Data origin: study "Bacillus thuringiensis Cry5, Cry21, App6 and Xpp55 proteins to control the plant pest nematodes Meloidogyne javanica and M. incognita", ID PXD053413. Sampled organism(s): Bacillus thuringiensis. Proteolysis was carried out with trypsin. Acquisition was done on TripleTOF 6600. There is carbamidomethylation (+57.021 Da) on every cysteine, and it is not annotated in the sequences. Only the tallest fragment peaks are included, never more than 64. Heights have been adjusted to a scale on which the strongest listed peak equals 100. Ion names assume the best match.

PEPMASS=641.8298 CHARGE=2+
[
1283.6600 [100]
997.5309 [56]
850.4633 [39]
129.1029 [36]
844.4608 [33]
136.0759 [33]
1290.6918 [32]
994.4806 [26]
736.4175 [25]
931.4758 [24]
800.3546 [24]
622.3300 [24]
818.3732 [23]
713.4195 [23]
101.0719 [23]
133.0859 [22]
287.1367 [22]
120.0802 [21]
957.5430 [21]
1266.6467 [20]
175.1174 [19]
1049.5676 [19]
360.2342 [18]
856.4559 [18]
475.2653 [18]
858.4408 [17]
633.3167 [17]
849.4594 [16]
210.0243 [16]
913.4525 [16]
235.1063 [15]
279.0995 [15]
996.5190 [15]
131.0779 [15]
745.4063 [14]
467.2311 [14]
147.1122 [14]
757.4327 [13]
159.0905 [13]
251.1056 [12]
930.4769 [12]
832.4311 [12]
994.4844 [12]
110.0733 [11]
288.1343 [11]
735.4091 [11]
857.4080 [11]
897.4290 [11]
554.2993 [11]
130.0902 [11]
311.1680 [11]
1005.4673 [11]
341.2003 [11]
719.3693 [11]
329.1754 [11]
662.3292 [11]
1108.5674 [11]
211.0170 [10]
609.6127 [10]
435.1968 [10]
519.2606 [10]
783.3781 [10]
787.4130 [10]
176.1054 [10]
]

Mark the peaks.
y_1+ = 175.1174; y_3+ = 360.2342; y_4+ = 475.2653; y_5+ = 622.3300; y_6+ = 735.4091; y_7+ = 849.4594; y_8+ = 996.5190; b_3+ = 287.1367; y_7-NH3+ = 832.4311; prec-NH3++ = 633.3167; imm. Q = 101.0719; imm. F = 120.0802

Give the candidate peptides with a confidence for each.
TGQFNLFDGKR
Match confidence: very strong, 99%
Lower-ranked matches: none found

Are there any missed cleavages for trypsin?
The enzyme failed to cut after K10, giving a count of 1.

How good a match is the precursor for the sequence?
Computed m/z 641.8306, giving -1.2 ppm error.

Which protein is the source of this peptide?
Neutral metalloproteinase (D7J84_13735, A0A9W3VB94), residues 289 to 299 (shared; other genes: 7).